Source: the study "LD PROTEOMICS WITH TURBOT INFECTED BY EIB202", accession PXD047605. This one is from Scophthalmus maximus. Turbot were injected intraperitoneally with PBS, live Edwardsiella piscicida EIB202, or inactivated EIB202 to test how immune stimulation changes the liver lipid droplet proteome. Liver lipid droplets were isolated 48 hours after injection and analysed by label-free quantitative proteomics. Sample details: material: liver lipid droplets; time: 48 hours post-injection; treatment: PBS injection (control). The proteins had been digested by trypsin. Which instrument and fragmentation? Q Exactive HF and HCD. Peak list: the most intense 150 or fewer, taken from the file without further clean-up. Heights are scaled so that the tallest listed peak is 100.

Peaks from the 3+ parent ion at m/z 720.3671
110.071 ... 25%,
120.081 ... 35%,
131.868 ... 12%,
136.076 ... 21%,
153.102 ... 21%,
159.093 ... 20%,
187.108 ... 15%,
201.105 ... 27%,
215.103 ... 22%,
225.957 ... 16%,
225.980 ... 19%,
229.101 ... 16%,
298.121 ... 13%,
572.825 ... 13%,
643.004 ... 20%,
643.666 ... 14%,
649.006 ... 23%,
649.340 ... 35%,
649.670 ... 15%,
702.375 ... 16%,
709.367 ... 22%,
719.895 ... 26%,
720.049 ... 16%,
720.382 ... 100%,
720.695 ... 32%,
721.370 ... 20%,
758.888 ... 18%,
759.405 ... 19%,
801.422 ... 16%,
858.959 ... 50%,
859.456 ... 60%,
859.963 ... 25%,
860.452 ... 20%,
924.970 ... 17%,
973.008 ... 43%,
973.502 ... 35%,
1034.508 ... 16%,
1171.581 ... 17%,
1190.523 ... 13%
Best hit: VDPMSIVVFHQADVGEFIR (fairly confident)
Monoisotopic mass: 2158.0881 Da; Precursor mass error: -4.0 ppm; Backbone bonds with an ion: 4 of 18; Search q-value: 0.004; Precursor neutral mass: 2158.079 Da; Order not fixed by the main ion series: V1-D2, P3-M4, S5-V7, V8-F9, H10-R19
Fragment annotation: 110.071 immonium H, 120.081 immonium F, 187.108 a2, 215.103 b2, 649.006 y17+++, 649.340 y17+++ isotope, 649.670 y17+++ 2nd isotope, 709.367 y12++, 858.959 y15++, 859.456 y15++ isotope, 859.963 y15++ 2nd isotope, 973.008 y17++, 973.502 y17++ isotope, 1171.581 y10